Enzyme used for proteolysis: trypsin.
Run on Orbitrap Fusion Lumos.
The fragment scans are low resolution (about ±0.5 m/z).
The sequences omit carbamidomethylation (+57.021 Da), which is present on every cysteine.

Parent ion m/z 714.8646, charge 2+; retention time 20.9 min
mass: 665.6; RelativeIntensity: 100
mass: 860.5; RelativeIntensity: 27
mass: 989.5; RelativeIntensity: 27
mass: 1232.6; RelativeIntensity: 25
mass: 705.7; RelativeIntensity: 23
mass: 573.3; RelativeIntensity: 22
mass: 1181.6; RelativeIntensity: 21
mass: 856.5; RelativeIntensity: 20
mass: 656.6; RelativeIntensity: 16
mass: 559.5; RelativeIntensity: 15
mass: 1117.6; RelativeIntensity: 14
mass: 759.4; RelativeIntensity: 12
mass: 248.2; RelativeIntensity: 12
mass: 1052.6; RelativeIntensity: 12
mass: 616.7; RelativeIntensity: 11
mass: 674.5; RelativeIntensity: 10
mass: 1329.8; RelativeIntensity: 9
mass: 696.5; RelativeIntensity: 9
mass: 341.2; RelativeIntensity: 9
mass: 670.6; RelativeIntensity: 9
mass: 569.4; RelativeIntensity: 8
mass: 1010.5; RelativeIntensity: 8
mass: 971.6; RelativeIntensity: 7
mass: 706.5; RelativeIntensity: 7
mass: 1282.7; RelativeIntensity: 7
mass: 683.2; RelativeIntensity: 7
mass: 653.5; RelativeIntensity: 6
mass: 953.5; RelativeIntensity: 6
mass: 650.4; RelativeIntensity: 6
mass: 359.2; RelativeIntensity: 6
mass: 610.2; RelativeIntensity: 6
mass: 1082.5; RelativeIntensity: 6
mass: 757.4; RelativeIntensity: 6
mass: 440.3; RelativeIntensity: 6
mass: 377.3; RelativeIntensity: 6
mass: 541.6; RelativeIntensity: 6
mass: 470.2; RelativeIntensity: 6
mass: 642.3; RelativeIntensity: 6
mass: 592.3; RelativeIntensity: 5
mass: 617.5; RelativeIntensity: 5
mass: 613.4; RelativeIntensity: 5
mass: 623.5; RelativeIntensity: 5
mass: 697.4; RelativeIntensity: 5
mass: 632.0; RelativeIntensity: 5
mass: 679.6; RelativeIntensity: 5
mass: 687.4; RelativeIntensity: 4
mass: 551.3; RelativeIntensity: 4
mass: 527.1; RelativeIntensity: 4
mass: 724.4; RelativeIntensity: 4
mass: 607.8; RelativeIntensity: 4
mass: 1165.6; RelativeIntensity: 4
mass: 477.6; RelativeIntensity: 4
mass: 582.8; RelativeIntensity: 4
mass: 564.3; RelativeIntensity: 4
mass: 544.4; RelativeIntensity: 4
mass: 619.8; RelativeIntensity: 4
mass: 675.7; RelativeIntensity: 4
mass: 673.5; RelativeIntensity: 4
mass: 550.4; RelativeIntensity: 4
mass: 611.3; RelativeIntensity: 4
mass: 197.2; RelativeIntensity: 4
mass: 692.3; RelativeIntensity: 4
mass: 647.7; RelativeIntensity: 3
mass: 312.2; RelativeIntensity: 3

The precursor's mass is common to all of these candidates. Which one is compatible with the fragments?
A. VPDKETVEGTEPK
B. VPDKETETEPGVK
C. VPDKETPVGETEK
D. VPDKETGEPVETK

D.

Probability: 99%
Ion assignments:
- b2, 197.2
- y2, 248.2
- b3, 312.2
- y3-18, 359.2
- y3, 377.3
- b4, 440.3
- b5-18, 551.3
- y10^2+, 559.5
- b5, 569.4
- y5, 573.3
- y11^2+, 616.7
- b6-17, 653.5
- y12-18^2+, 656.6
- y12^2+, 665.6
- b6, 670.6
- p-18^2+, 705.7
- y7, 759.4
- b8, 856.5
- y8, 860.5
- b9, 953.5
- y9-18, 971.6
- y9, 989.5
- b10, 1052.6
- y10, 1117.6
- b11, 1181.6
- y11, 1232.6
- b12, 1282.7
- y12, 1329.8